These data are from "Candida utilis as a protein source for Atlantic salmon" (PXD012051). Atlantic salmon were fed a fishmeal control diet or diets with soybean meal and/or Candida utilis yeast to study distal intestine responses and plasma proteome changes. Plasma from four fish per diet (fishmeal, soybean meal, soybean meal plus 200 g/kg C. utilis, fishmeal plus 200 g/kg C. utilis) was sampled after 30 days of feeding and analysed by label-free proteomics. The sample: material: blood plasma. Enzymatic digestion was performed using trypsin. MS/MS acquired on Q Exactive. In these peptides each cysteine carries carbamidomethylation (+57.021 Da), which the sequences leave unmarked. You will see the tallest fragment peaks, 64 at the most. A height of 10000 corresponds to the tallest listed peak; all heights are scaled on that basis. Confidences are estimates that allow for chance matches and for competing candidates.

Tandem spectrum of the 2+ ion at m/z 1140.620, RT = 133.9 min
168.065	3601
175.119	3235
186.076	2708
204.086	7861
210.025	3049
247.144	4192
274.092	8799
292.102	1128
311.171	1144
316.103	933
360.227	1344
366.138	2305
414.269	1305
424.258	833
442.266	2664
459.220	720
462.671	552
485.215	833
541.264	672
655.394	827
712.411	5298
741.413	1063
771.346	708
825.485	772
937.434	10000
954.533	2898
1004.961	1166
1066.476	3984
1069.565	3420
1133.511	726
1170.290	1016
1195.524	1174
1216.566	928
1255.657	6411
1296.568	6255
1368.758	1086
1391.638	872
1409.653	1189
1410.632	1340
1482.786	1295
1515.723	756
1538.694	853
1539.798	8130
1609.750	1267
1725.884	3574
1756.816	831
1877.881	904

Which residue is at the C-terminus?
The residue is arginine (R).

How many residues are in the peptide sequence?
A total of 22 residues.

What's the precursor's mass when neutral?
M = (m/z − 1.00728) × 2 = 2279.225 Da.

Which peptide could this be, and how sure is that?
SAILGLWGNISVDEIGPQALAR
Assignment confidence: very strong

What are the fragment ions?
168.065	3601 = n/a
175.119	3235 = y1
186.076	2708 = n/a
204.086	7861 = n/a
210.025	3049 = n/a
247.144	4192 = n/a
274.092	8799 = n/a
292.102	1128 = n/a
311.171	1144 = n/a
316.103	933 = n/a
360.227	1344 = n/a
366.138	2305 = n/a
414.269	1305 = a5
424.258	833 = b5-H2O
442.266	2664 = b5
459.220	720 = n/a
462.671	552 = n/a
485.215	833 = n/a
541.264	672 = n/a
655.394	827 = y6
712.411	5298 = y7
741.413	1063 = n/a
771.346	708 = n/a
825.485	772 = y8
937.434	10000 = n/a
954.533	2898 = y9
1004.961	1166 = n/a
1066.476	3984 = n/a
1069.565	3420 = y10
1133.511	726 = n/a
1170.290	1016 = n/a
1195.524	1174 = n/a
1216.566	928 = n/a
1255.657	6411 = y12
1296.568	6255 = n/a
1368.758	1086 = y13
1391.638	872 = n/a
1409.653	1189 = n/a
1410.632	1340 = n/a
1482.786	1295 = y14
1515.723	756 = n/a
1538.694	853 = n/a
1539.798	8130 = y15
1609.750	1267 = n/a
1725.884	3574 = y16
1756.816	831 = n/a
1877.881	904 = n/a

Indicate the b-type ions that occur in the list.
b5.

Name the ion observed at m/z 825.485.
The ion observed at m/z 825.485 is y8. It represents the last 8 residues (IGPQALAR), charge 1+.

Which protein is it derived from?
Hemoglobin subunit beta-like (LOC106600318, A0ABM3EZG2), residues 10 to 31 (not unique: other genes encoding it, 1).

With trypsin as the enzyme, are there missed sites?
None present.